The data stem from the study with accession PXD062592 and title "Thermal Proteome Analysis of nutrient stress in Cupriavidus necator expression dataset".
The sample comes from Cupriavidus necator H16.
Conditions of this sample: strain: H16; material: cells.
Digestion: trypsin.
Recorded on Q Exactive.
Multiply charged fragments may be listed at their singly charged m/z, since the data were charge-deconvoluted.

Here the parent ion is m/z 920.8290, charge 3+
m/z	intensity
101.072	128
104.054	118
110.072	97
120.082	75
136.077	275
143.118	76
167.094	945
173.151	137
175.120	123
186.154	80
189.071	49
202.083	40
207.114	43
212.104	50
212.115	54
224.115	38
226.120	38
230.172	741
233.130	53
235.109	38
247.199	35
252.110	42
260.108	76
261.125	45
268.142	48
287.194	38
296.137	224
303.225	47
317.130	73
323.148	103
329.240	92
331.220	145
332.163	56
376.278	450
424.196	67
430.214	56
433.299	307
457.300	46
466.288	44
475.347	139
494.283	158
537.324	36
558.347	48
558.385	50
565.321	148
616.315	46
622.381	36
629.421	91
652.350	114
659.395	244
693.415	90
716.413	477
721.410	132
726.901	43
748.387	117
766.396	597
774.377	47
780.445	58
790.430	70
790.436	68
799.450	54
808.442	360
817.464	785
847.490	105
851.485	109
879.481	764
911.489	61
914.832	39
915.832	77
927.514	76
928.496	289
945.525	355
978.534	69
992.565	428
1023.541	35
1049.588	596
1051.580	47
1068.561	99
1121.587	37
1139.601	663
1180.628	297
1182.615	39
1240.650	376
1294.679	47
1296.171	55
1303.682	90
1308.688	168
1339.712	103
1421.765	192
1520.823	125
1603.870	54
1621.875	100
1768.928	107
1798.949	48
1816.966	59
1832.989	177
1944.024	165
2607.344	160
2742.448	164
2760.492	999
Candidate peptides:
* [TMT6plex]-TYASNILGMQLVTH[Carbamidomethyl]QTGPEGK[TMT6plex] - 0.90
Modifications: a TMT 6/10/11-plex tag on the N-terminus, carbamidomethylation on H14 and a TMT 6/10/11-plex tag on K21
Precursor mass error: -1.1 ppm
Share of listed intensity explained: 73%
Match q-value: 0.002
Source protein: Succinate--CoA ligase [ADP-forming] subunit beta (sucC, Q0KE75)
Protein positions: 71-91
Residues the ladder does not order: P18-E19
Explained peaks:
imm Q: 101.072
imm M: 104.054
imm H: 110.072
imm Y: 136.077
internal GM: 189.071
internal SN: 202.083
internal YA-28: 207.114
cleaved tag: 230.172
internal YA: 235.109
internal MQ: 260.108
internal TH[Carbamidomethyl]-28: 268.142
internal TH[Carbamidomethyl]: 296.137
a1: 303.225
internal GMQ: 317.130
internal H[Carbamidomethyl]Q: 323.148
b1: 331.220
y1: 376.278
internal TH[Carbamidomethyl]Q: 424.196
internal LGMQ: 430.214
y2: 433.299
a2: 466.288
b2: 494.283
a3: 537.324
b3: 565.321
b4: 652.350
y4: 659.395
y5: 716.413
y11(2+): 726.901
b5-18: 748.387
b5: 766.396
y6-18: 799.450
y6: 817.464
a6: 851.485
b6: 879.481
p-18(3+): 914.832
y7-18: 927.514
y7-17: 928.496
y7: 945.525
b7: 992.565
b8: 1049.588
y8-18: 1121.587
y8: 1139.601
b9: 1180.628
y9: 1240.650
b10: 1308.688
y10: 1339.712
b11: 1421.765
b12: 1520.823
b13-18: 1603.870
b13: 1621.875
y14: 1768.928
b14-17: 1798.949
b15: 1944.024
p: 2760.492